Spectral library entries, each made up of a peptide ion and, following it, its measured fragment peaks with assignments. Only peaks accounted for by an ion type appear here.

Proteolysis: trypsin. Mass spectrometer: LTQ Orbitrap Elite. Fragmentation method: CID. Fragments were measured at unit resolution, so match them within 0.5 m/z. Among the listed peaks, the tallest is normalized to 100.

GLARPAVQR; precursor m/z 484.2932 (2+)
"175.13","25" [y1]
"402.33","41" [y3]
"570.36","100" [y5]
"571.50","24" [y5 M+1]
"665.53","37" [b7]
"793.56","49" [b8]
Conf.: almost certain